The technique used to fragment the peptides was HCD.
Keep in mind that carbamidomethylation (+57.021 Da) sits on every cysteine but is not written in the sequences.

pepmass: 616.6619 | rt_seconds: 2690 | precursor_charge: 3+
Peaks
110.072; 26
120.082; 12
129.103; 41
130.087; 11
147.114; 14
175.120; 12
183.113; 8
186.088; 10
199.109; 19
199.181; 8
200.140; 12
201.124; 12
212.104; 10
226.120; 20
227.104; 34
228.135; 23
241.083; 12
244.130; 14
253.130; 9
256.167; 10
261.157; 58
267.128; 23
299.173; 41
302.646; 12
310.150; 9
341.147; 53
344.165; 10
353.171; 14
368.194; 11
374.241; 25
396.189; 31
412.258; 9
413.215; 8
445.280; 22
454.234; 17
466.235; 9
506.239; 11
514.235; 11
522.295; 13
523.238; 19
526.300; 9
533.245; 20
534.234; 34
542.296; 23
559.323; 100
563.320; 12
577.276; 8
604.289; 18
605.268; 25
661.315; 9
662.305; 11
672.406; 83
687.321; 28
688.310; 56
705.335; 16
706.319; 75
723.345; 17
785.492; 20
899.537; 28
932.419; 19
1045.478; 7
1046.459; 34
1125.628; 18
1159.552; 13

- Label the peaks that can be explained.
  y1	147.11
y2	261.16
y3	374.24
y4	445.28
y5	559.32
y6	672.41
y7	785.49
y8	899.54
y10	1125.63
y10^2	563.32
b7	723.35
y1-H2O	129.10
y1-NH3	130.09
y2-NH3	244.13
y5-NH3	542.30
b2-NH3	241.08
b4-H2O	396.19
b5-H2O	533.25
b5-NH3	534.23
b5-H2O^2	267.13
b6-H2O	604.29
b6-NH3	605.27
b6-H2O^2	302.65
b7-H2O	705.34
b7-NH3	706.32
b7-H2O^2	353.17
b9-NH3	932.42
b10-H2O	1045.48
b10-NH3	1046.46
b10-H2O^2	523.24
b11-NH3	1159.55
int(NA)	186.09
int(TP)	199.11
int(NL-CO)	200.14
int(PE)	227.10
int(NL)	228.14
int(INA)	299.17
int(HAT)	310.15
int(PEN)	341.15
int(LINA)	412.26
int(NALN)	413.22
int(PENL)	454.23
imm(H)	110.07

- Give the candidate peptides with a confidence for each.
  QEGVHATPENLINALNK
Match probability: 99%

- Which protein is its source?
  THO complex subunit 1 (THOC1, Q96FV9), residues 623 to 639.